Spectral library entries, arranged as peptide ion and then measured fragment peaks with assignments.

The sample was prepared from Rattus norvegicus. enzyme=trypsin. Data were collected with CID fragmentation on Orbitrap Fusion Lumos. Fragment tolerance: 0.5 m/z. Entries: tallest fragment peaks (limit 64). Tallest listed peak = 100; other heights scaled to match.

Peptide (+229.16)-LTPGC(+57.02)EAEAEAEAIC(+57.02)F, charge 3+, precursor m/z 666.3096
308.1  6% y2-H2O
309.1  2%
326.1  23% y2
343.3  3% b1
345.1  2%
439.2  5% y3
444.3  18% b2
461.2  2%
479.7  12% b7 2+
480.3  3%
501.1  2%
510.2  6% y4
535.2  2% b8-H2O 2+
544.4  17% b8 2+
545.2  4%
553.2  2%
557.9  4%
571.1  3%
579.8  18% b9 2+
580.5  4%
583.1  3%
583.8  4%
600.9  3%
602.1  2%
611.4  6%
616.7  2%
620.5  3%
621.4  3%
630.0  4%
635.3  3% b10-H2O 2+
639.2  10% y5
640.2  2% y5 isotope
643.3  2%
644.4  26% b10 2+
648.3  9%
649.4  2%
657.3  7%
679.9  11% b11 2+
710.3  10% y6
744.5  20% b12 2+
745.4  2%
748.1  2%
758.4  3% b5
780.0  70% b13 2+
822.4  2%
827.4  3% b14-H2O 2+
835.8  3%
836.5  100% b14 2+
839.3  9% y7
844.3  2%
845.1  2%
871.0  8%
887.4  5% b6
907.7  2%
910.4  8% y8
916.4  28% b15 2+
917.1  8%
921.6  2%
922.4  2%
958.5  4% b7
1039.4  3% y9
1087.5  5% b8
1110.4  2% y10
1287.7  2% b10
Probability correct: 99%

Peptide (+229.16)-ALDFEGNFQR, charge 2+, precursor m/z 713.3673
230.1  7%
301.2  12% b1
376.3  12%
447.2  45%
448.3  14%
495.9  7%
529.3  89% b3
562.3  13%
563.4  6%
612.3  7%
614.5  11%
616.3  9%
621.3  39% y5
625.5  8%
630.8  18%
638.5  7%
644.2  14%
645.5  8%
647.1  10%
656.1  55%
656.8  22%
663.4  7%
664.5  12%
665.5  24%
666.5  6%
668.9  8%
676.3  11% b4
677.2  8%
680.3  7%
681.6  8%
683.0  10%
685.3  9%
686.3  8%
691.4  13%
692.3  19%
695.4  23%
696.6  8%
701.3  20%
702.1  11%
704.4  51% prec-H2O 2+
705.6  39%
706.9  7%
750.4  7% y6
759.3  7%
788.2  11%
805.4  28% b5
814.5  7%
825.6  11%
862.4  7% b6
881.6  8%
887.5  11%
897.4  100% y7
898.4  7% y7 isotope
942.5  8%
976.5  17% b7
990.6  8%
1012.5  18% y8
1123.6  7% b8
1125.5  14% y9
1196.5  7%
1251.6  11% b9
1267.6  22%
1268.6  16%
1269.6  6%
Probability correct: 99%